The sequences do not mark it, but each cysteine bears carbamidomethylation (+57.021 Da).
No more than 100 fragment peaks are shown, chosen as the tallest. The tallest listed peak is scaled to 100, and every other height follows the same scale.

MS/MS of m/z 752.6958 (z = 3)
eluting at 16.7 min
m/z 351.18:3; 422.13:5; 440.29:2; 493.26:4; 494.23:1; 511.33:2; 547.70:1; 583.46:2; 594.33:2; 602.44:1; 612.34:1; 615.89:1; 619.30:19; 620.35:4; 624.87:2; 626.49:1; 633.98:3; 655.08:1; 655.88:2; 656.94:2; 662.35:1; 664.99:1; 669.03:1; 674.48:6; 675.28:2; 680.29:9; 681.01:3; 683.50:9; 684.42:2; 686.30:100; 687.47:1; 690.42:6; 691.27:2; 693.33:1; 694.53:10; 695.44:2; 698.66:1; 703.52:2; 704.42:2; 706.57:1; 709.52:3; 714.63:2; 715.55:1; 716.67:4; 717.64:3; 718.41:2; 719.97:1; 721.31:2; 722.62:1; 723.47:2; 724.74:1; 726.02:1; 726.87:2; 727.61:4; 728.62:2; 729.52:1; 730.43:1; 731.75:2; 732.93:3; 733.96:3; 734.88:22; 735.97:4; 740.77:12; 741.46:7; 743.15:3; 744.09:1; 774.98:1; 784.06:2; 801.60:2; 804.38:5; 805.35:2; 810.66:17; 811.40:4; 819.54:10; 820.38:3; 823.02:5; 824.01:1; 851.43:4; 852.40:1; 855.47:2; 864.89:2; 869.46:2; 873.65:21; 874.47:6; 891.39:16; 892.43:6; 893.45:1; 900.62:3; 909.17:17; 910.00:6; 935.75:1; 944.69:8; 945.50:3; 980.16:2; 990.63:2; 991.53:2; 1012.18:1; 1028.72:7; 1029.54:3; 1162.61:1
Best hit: EAPAAATKEPQGDVSNAPSNSSK (0.99)
Elemental formula: C92H150N28O38
Calculated mass: 2255.0666 Da
Precursor error: -0.4 ppm
Backbone bonds with an ion: 11 of 22
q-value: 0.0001
Protein match: HTH La-type RNA-binding domain-containing protein (CHLRE_10g441200v5, A0A2K3DAI3)
Location: 81-103
Organism: Chlamydomonas reinhardtii
Peak labels:
mz,ion
619.30,y_6
690.42,y_7
804.38,y_8
891.39,y_9
694.53,y_14 2+
823.02,y_16 2+
873.65,y_17 2+
909.17,y_18 2+
980.16,y_20 2+
686.30,y_21 3+
440.29,b_5
869.46,b_9
633.98,b_13 2+
683.50,b_14 2+
726.87,b_15 2+
784.06,b_16 2+
819.54,b_17 2+
351.18,b_4-H2O
493.26,b_6-H2O
851.43,b_9-H2O
810.66,b_17-H2O 2+
680.29,y_21-H2O 3+ or y_21-NH3 3+
494.23,b_6-H2O isotope
620.35,y_6 isotope
691.27,y_7 isotope
805.35,y_8 isotope
852.40,b_9-H2O isotope
892.43,y_9 isotope

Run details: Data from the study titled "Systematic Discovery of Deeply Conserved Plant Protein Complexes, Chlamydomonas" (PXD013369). In terms of species, the sample is from Chlamydomonas reinhardtii. Conditions of this sample: run type: fraction series; material: whole cells; fraction: 50. Enzyme used for proteolysis: trypsin. Precursors were fragmented using CID. Fragment tolerance: 0.5 m/z.